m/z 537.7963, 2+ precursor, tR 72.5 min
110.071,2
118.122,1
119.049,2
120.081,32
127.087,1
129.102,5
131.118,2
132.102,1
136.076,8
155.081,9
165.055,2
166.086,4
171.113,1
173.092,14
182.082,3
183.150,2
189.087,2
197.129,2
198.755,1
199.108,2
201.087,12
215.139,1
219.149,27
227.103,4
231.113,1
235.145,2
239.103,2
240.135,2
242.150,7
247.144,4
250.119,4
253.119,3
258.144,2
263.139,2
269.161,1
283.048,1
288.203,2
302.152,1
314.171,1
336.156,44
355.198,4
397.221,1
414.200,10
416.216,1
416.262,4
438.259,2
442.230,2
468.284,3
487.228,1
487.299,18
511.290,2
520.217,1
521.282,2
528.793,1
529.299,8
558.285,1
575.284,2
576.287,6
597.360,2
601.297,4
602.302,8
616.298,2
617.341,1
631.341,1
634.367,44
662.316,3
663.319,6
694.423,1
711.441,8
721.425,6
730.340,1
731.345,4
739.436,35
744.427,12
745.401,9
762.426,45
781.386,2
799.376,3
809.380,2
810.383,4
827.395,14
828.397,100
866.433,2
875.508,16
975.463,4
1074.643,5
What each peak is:
182.082  y1 +Y
239.103  y2 +G
336.156  y3 +P
258.144  b2 +KE
416.216  b4 +AS
529.299  b5 +L
739.436  b7 +PL
240.135  b2-H2O
511.290  b5-H2O
721.425  b7-H2O
875.508  b9-H2O
438.259  b9-H2O++
711.441  a7
528.793  p-H2O++
136.076  imm. Y
Top candidate: KEASLPLPGY, 99%
PTMs: none | Elemental formula: C50H79N11O15 | Monoisotopic mass: 1073.5757 Da | Precursor error: +2.2 ppm | Cleavages seen: 6 of 9 | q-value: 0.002 | From protein: Plastin-1 (PLS1, Q14651) | Order not shown by the fragments: K1-E2, A3-S4, P6-L7
Likely interfering peptide: AEIQFAQRL/2 at m/z 538.30, with y1 132.102, b2 201.087, y2 288.203, b3 314.171, y3 416.262, b4 442.230, y4 487.299, y5 634.367, y6 762.426

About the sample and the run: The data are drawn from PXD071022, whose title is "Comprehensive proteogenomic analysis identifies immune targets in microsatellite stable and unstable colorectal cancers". The sample under study is from Homo sapiens. Note that the peptides were measured with no protease digestion. Instrument for these spectra: Orbitrap Ascend.